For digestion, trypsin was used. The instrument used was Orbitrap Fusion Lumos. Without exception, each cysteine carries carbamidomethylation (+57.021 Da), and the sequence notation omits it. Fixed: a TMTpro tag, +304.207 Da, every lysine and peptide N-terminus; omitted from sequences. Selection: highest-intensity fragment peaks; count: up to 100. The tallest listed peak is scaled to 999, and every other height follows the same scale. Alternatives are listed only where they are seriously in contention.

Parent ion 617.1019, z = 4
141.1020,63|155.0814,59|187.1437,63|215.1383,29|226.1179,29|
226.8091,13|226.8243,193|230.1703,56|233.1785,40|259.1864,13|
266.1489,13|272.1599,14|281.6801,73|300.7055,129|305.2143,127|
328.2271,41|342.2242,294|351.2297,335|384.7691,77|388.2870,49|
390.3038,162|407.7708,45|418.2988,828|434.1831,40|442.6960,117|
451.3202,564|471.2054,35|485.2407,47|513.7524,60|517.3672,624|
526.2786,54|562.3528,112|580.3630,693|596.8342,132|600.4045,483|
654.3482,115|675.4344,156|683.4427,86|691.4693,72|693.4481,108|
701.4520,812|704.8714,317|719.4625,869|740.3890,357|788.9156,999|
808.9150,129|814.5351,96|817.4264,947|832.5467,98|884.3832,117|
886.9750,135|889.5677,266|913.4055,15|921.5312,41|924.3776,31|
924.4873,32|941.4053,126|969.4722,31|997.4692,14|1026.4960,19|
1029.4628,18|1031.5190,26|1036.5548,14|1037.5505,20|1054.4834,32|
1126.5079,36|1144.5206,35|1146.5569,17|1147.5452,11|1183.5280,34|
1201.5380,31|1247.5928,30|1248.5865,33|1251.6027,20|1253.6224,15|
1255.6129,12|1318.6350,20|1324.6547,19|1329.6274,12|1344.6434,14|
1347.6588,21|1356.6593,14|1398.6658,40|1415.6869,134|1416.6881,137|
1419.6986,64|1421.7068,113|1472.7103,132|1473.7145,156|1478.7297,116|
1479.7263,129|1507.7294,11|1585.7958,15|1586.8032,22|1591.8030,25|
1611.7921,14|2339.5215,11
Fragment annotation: 788.9156 y11++; 817.4264 y12++; 719.4625 b4; 418.2988 b1; 701.4520 b4-H2O; 580.3630 y2; 517.3672 b2; 451.3202 y1; 600.4045 b3-H2O; 740.3890 y10++; 704.8714 y9++; 889.5677 b6; 390.3038 a1; 675.4344 y3-H2O; 886.9750 b14++; 596.8342 y7++; 808.9150 y12-NH3++; 305.2143 intact tag; 654.3482 y8++; 562.3528 y2-H2O; 693.4481 y3; 832.5467 b5; 814.5351 b5-H2O; 281.6801 y2-H2O++; 691.4693 a4; 187.1437 int TL-CO; 155.0814 int GP; 526.2786 y11+++; 921.5312 y5; 924.4873 y14++; 226.1179 int GPA; 215.1383 int TL; 1036.5548 y6; 272.1599 int TLG
Likeliest peptide: IVTTLGPATDRDNNLEK
Chance of being right: 99%
Mods: only the fixed ones; Molecular formula: C94[13C]14H183N25[15N]4O35; Monoisotopic mass: 2464.3782 Da; Bonds covered: 15 of 16; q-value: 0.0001; Neutral mass: 2464.378 Da; Stretches of unproven order: none